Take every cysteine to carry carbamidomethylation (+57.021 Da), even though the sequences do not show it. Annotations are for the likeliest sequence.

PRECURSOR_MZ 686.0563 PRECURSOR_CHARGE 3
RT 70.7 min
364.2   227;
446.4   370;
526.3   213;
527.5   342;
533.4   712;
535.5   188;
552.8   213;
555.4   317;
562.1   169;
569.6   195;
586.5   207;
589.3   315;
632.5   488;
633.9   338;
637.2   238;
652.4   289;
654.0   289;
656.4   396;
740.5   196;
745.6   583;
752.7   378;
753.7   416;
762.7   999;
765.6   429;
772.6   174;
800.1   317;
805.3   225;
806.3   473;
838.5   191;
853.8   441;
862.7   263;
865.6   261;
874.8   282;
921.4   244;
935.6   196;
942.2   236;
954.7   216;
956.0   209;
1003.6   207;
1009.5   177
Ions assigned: {"y4": 446.4, "b5 or b10++": 527.5, "y5": 533.4, "y10++": 552.8, "y6": 632.5, "b12++": 656.4, "y7": 745.6, "b7": 752.7, "b14-H2O++": 753.7, "b14++": 762.7, "y14++": 765.6, "b15++": 806.3, "b16-H2O++": 853.8, "b16++": 862.7, "b8": 865.6, "b18++": 956.0, "y9": 1003.6}
Possible peptides:
  LTKIAPQLSTEELVSLGEK (secure)
Theoretical neutral mass: 2055.1463 Da | Error: +0.4 ppm | Backbone bonds with an ion: 11 of 18 | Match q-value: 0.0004 | From protein: Afamin (AFM, P43652) | Residues: 435-453 | Taxon: Homo sapiens | Observed mass: 2055.147 Da | Stretches of unproven order: L1-A5, P6-Q7, G17-E18

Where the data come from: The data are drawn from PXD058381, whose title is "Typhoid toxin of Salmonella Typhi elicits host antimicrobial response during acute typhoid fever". Organism(s): Homo sapiens. Recorded for this sample: material: blood plasma, immunodepleted of 14 abundant proteins. Proteins were proteolysed with trypsin. Instrument used: LTQ Orbitrap Elite. Fragmentation used: CID. Fragment masses are of low resolution, good to about 0.5 m/z.